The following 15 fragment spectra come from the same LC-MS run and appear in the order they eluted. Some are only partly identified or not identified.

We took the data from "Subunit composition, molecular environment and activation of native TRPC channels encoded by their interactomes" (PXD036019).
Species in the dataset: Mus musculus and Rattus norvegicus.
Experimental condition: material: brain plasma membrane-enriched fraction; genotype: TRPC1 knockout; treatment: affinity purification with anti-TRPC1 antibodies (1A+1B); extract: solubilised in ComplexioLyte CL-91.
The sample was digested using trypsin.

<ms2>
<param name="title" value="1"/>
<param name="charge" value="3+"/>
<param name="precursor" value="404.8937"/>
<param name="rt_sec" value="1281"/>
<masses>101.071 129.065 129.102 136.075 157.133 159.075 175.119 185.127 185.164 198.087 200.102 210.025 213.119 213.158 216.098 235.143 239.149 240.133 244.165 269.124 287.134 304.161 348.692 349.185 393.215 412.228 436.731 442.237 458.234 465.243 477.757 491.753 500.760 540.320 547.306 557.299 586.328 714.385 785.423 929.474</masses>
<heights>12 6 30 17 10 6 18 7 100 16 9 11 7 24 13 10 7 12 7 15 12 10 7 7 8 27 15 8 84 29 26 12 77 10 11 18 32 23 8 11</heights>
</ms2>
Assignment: VLAGSAQKPAS[+27.9949]R
Est. probability: 85%
Bond coverage: 9 of 11
Peak labels:
101.071: immonium Q
129.065: internal AG
157.133: internal LA-28
159.075: internal SA
175.119: y1
185.127: internal LA
185.164: a2
198.087: internal AGS-18
200.102: internal AQ
213.158: b2
216.098: internal AGS
269.124: internal SAQ-18
287.134: internal SAQ
348.692: y6-18^2
349.185: y6-17^2
393.215: y7^2
436.731: y8^2
458.234: y4
465.243: y9^2
491.753: y10-18^2
500.760: y10^2
557.299: y11^2
586.328: y5
714.385: y6
785.423: y7
929.474: y9

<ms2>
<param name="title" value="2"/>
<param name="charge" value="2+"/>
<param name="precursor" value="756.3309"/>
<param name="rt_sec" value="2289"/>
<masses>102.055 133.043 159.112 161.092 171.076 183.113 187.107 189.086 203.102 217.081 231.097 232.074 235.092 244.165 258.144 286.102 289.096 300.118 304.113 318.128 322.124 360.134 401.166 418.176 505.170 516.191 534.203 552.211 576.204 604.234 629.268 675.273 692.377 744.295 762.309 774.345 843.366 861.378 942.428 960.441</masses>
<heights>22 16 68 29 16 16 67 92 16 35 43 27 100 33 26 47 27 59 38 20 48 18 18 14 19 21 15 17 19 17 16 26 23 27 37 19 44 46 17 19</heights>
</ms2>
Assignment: SVAC[+57.0215]QTDVVTESTD
Est. probability: 99%
Bond coverage: 8 of 13
Peak labels:
102.055: immonium E
133.043: immonium C(cam)
159.112: a2
161.092: internal ST-28
171.076: internal ST-18
187.107: b2
189.086: internal ST
203.102: internal TE-28
217.081: y2-18
231.097: internal TE
232.074: internal AC[+57.0215]
235.092: y2
258.144: b3
289.096: internal C[+57.0215]Q
300.118: internal TES-18
304.113: y3-18
318.128: internal TES
322.124: y3
360.134: internal AC[+57.0215]Q
418.176: b4
505.170: internal C[+57.0215]QTD
534.203: y5-18
552.211: y5
629.268: b6-18
744.295: b7-18
762.309: b7
843.366: b8-18
861.378: b8
942.428: b9-18
960.441: b9

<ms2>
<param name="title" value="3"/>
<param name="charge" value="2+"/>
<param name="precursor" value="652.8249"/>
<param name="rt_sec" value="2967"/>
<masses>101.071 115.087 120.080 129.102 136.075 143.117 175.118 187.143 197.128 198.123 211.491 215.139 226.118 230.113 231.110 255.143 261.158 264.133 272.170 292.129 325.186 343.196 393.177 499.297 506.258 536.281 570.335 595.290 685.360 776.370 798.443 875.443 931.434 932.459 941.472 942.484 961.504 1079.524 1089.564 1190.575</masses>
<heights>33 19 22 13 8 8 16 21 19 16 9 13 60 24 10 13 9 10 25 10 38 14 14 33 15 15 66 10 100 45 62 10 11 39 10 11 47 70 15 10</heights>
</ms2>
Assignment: PQFGVGAEIC[+57.0215]AR
Est. probability: 90%
Bond coverage: 5 of 11
Peak labels:
101.071: immonium Q
120.080: immonium F
175.118: y1
198.123: a2
226.118: b2
595.290: y11-18^2
776.370: y7
875.443: y8
932.459: y9
1079.524: y10

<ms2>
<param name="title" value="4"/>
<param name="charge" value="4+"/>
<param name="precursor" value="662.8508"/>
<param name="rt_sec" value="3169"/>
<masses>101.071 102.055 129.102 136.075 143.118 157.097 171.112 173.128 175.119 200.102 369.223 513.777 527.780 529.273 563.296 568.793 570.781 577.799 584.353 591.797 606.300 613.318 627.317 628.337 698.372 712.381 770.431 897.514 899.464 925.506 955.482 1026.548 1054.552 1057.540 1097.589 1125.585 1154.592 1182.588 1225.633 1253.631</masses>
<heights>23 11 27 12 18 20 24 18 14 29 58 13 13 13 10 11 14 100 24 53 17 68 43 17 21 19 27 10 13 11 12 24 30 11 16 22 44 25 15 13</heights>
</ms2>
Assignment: VGS[+27.9949]SLRPSLEAQAVAPSAEWSKPPR
Est. probability: 40%
Alternatives: VGSS[+27.9949]LRPSLEAQAVAPSAEWSKPPR 40%; VGSSLRPS[+27.9949]LEAQAVAPSAEWSKPPR 10%
The fragments leave the site open.
Peak labels (top candidate):
101.071: immonium Q
102.055: immonium E
129.102: a2
143.118: internal AV-28
157.097: b2
171.112: internal AV
175.119: y1
200.102: internal AQ
369.223: y3
527.780: b10^2
529.273: y9^2
563.296: b11^2
568.793: y10-18^2
577.799: y10^2
584.353: y5
613.318: y11^2
627.317: b12^2
628.337: b6
698.372: y13^2
712.381: b14^2
770.431: y6
897.514: a9
899.464: y7
925.506: b9
1026.548: a10
1054.552: b10
1057.540: y9
1097.589: a11
1125.585: b11
1154.592: y10
1225.633: y11
1253.631: b12

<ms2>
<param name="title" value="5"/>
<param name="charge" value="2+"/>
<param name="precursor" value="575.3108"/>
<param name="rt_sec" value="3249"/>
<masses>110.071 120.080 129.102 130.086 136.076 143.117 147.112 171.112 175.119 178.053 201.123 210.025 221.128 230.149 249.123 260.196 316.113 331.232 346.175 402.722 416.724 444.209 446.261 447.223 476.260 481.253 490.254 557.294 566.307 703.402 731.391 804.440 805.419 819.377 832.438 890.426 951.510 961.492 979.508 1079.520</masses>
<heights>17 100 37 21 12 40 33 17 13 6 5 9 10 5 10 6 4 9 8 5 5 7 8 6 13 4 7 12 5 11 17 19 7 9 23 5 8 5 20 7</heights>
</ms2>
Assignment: GIFT[+27.9949]KEDALK
Est. probability: 60%
Alternatives: [+27.9949]-GIFTKEDALK 20%
The fragments leave the site open.
Peak labels (top candidate):
120.080: immonium F
129.102: y1-18
130.086: y1-17
143.117: a2
147.112: y1
171.112: b2
260.196: y2
316.113: internal EDA
331.232: y3
416.724: y7^2
444.209: internal KEDA
446.261: y4
447.223: b4
481.253: y8-18^2
490.254: y8^2
566.307: precursor-18^2
703.402: y6
819.377: b7
832.438: y7
890.426: b8
961.492: y8-18
979.508: y8

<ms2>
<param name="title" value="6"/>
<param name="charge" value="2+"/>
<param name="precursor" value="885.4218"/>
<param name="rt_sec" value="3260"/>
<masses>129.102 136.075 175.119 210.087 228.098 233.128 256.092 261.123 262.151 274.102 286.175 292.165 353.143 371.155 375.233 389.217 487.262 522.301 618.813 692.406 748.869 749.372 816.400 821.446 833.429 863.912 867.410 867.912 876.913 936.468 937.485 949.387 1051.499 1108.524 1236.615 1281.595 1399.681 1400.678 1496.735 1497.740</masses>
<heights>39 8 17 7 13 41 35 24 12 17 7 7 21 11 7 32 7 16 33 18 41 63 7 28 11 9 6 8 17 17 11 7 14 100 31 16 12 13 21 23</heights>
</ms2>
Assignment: [+27.9949]-GSTPYKGDDEGIFISR
Est. probability: 75%
Alternatives: GST[+27.9949]PYKGDDEGIFISR 5%; GS[+27.9949]TPYKGDDEGIFISR 5%
The fragments leave the site open.
Peak labels (top candidate):
136.075: immonium Y
175.119: y1
233.128: internal PY-28
256.092: b3-18
261.123: internal PY
262.151: y2
274.102: b3
292.165: internal YK
353.143: b4-18
371.155: b4
375.233: y3
389.217: internal PYK
522.301: y4
618.813: y11^2
692.406: y6
748.869: y13^2
749.372: y13^2+i
821.446: y7
936.468: y8
937.485: y8+i
949.387: b9
1051.499: y9
1108.524: y10
1236.615: y11
1399.681: y12
1400.678: y12+i
1496.735: y13
1497.740: y13+i

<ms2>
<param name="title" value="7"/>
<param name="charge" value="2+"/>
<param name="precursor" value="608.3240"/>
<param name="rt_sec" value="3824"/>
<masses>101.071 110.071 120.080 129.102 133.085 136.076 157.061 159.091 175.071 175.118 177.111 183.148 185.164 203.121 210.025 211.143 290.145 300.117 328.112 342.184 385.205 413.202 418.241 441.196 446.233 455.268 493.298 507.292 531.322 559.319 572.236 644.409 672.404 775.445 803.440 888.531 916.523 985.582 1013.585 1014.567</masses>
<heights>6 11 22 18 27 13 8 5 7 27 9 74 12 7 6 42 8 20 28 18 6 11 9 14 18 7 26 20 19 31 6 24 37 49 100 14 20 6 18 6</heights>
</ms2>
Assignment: no reliable match

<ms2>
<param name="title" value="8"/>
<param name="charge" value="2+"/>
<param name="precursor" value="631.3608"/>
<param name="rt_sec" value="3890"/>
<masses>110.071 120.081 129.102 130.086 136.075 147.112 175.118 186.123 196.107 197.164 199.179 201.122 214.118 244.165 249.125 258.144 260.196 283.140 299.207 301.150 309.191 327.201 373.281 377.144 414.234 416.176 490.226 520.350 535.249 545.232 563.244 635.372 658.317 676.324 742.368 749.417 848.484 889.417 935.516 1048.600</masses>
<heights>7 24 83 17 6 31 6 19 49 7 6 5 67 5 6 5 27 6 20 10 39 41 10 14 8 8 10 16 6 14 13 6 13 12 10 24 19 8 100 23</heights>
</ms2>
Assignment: [+27.9949]-GKISVNDFIIK
Est. probability: 90%
Bond coverage: 9 of 10
Peak labels:
120.081: immonium F
129.102: y1-18
130.086: y1-17
147.112: y1
186.123: a2
196.107: b2-18
201.122: internal IS
214.118: b2
260.196: y2
283.140: internal SVN-18
299.207: a3
301.150: internal SVN
309.191: b3-18
327.201: b3
373.281: y3
377.144: internal NDF
414.234: b4
416.176: internal SVND
490.226: internal NDFI
520.350: y4
635.372: y5
742.368: b7
749.417: y6
848.484: y7
935.516: y8
1048.600: y9

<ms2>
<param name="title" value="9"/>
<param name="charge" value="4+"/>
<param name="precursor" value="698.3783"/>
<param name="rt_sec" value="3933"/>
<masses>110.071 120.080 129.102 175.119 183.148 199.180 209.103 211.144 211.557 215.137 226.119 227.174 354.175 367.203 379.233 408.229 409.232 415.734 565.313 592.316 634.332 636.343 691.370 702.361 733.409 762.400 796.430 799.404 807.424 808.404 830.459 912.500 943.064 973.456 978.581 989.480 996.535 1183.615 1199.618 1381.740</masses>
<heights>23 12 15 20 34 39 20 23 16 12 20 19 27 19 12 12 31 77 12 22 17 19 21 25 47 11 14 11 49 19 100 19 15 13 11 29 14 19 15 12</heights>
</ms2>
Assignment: none found

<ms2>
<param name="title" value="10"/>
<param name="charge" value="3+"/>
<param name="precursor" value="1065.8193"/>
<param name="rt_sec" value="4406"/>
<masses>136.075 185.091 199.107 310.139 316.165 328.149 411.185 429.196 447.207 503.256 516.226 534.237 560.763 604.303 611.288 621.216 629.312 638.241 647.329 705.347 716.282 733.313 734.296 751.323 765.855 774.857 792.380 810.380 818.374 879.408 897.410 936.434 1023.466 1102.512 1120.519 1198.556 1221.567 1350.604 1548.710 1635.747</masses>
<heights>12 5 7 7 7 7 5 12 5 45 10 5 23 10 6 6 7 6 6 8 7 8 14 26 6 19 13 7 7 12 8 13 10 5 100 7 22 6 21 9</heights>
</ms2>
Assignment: SGSEYNLPAFMSLYSPTETPSGSSTTPSSGR
Est. probability: 90%
Bond coverage: 14 of 30
Peak labels:
136.075: immonium Y
185.091: internal SP
199.107: internal PT
310.139: internal PTE-18
316.165: internal PAF
328.149: internal PTE
429.196: internal PTET
447.207: internal PAFM
503.256: y5
534.237: internal PAFMS
560.763: y12^2
604.303: y6
611.288: y13^2
621.216: b6-17
638.241: b6
647.329: internal PAFMSL
705.347: y7
733.313: b7-18
734.296: b7-17
751.323: b7
765.855: y16-18^2
774.857: y16^2
792.380: y8
818.374: y17^2
879.408: y9
936.434: y10
1023.466: y11
1102.512: y12-18
1120.519: y12
1221.567: y13
1350.604: y14
1548.710: y16
1635.747: y17

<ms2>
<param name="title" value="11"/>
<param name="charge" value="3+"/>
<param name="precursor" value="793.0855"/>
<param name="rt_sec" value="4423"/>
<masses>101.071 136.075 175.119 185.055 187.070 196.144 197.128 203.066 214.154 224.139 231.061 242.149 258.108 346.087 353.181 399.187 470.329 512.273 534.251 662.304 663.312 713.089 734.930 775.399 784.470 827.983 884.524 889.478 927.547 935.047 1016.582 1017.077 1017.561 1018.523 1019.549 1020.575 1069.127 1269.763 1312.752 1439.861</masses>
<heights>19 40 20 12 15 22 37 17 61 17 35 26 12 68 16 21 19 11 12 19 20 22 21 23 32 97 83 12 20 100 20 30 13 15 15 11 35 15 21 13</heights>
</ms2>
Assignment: N[+0.9840]DDYTLSVRPPVYLNEVILR
Est. probability: 98%
Bond coverage: 9 of 19
Peak labels:
136.075: immonium Y
175.119: y1
197.128: internal PV
203.066: a2
231.061: b2
346.087: b3
734.930: y12^2
784.470: y13^2
827.983: y14^2
884.524: y15^2
935.047: y16^2
1016.582: y17^2
1017.077: y17^2+i
1312.752: y11

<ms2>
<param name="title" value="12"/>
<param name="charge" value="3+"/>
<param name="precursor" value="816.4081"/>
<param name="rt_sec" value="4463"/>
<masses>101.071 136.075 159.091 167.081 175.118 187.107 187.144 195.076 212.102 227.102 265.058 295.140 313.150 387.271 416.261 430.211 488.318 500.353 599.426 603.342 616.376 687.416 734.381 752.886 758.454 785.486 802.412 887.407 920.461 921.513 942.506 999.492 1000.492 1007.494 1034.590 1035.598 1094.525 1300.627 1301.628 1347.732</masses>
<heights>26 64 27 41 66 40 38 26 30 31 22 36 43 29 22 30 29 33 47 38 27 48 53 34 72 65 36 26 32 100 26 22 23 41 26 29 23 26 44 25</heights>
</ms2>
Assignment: no reliable match

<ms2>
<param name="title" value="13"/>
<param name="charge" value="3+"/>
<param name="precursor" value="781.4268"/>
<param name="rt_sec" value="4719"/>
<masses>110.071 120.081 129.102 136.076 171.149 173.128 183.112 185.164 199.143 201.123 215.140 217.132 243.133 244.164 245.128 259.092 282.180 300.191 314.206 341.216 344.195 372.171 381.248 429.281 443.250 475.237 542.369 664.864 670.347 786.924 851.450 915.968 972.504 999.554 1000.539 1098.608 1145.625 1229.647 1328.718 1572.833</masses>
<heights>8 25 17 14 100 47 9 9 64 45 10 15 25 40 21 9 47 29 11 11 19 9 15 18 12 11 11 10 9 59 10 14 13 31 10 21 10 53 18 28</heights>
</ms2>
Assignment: VVTVLEEPFVMVS[+27.9949]ENVLGKPK
Est. probability: 85%
Bond coverage: 13 of 20
Peak labels:
120.081: immonium F
129.102: y1-18
171.149: a2
173.128: internal VT-28
183.112: internal VT-18
199.143: b2
201.123: internal VT
215.140: y4^2
217.132: internal PF-28
243.133: internal LE
244.164: y2
245.128: internal PF
259.092: internal EE
282.180: b3-18
300.191: b3
314.206: internal TVL
344.195: internal PFV
372.171: internal LEE
381.248: b4-18
429.281: y4
443.250: internal TVLE
475.237: internal PFVM
542.369: y5
664.864: y12^2
786.924: y14^2
851.450: y15^2
915.968: y16^2
972.504: y17^2
999.554: y9
1098.608: y10
1229.647: y11
1328.718: y12
1572.833: y14

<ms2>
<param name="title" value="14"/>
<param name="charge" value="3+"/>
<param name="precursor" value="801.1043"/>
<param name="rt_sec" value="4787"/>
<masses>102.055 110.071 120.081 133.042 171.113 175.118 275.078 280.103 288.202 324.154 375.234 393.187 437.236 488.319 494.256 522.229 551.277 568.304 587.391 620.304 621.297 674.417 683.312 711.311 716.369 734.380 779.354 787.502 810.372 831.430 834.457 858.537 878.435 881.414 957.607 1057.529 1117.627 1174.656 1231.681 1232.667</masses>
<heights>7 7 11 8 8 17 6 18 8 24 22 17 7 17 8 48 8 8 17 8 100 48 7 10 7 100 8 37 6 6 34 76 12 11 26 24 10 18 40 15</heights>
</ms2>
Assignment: [+27.9949]-NHLEVLPPEIGGC[+57.0215]VALSVLSLR
Est. probability: 85%
Bond coverage: 19 of 21
Peak labels:
102.055: immonium E
110.071: immonium H
133.042: immonium C(cam)
171.113: internal IG
175.118: y1
275.078: internal GGC[+57.0215]
280.103: b2
288.202: y2
324.154: internal PPE
375.234: y3
393.187: b3
437.236: internal LPPE
488.319: y4
494.256: internal PPEIG
522.229: b4
551.277: internal PPEIGG
587.391: y5
621.297: b5
674.417: y6
716.369: b6-18
734.380: b6
787.502: y7
831.430: b7
834.457: y16^2
858.537: y8
957.607: y9
1057.529: b9
1117.627: y10
1174.656: y11
1231.681: y12
1232.667: y12+i

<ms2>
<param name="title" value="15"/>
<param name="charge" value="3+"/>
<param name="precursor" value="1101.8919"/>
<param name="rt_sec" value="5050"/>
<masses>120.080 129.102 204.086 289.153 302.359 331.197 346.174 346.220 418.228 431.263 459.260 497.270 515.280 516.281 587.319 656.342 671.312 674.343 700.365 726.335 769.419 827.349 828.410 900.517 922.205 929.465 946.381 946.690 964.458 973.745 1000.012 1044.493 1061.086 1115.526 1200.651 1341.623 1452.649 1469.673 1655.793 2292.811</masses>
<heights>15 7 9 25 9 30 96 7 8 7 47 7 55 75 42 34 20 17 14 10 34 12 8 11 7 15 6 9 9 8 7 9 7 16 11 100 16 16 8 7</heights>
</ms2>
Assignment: [+27.9949]-LFGLGASLLTQASTLM[+15.9949]SVQPEADTQGQPSPSK
Est. probability: 90%
Bond coverage: 19 of 31
Peak labels:
120.080: immonium F
129.102: y1-18
289.153: b2
331.197: y3
346.174: b3
418.228: y4
431.263: a4
459.260: b4
497.270: y5-18
515.280: y5
516.281: b5
587.319: b6
656.342: b7-18
671.312: y13^2
674.343: b7
700.365: y7
726.335: y14-18^2
769.419: b8-18
828.410: y8
900.517: b9
929.465: y9
1044.493: y10
1115.526: y11
1200.651: b12
1341.623: y13
1452.649: y14-17
1469.673: y14
1655.793: y16